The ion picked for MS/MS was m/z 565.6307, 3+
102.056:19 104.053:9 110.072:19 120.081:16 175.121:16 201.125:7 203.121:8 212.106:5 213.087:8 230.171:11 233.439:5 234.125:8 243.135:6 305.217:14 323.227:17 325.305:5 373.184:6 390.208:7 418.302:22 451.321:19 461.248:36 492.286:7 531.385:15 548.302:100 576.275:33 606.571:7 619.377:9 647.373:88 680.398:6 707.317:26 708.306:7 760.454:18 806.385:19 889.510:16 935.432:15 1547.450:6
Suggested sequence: [TMTpro]-AGDVIEVMDATNR
Match confidence: 99%
Mods: a TMTpro tag on the N-terminus
Theoretical neutral mass: 1693.8630 Da
Error: +4.3 ppm
Intensity explained: 66%
Cleavages seen: 9 of 12
Precursor neutral mass: 1693.870 Da
Stretches of unproven order: A1-D3, T11-N12
Peak annotations:
175.121 → y1
390.208 → y3
461.248 → y4
576.275 → y5
707.317 → y6
806.385 → y7
935.432 → y8
548.302 → b3
647.373 → b4
760.454 → b5
373.184 → y3-NH3
619.377 → a4
243.135 → int(IE)
102.056 → imm E
104.053 → imm M
305.217 → whole tag

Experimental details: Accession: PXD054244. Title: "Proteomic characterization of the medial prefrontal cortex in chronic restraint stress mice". The sample analysed here came from Mus musculus. Sample conditions: material: medial prefrontal cortex. The digestion used trypsin. The spectra were recorded on Orbitrap Fusion Lumos.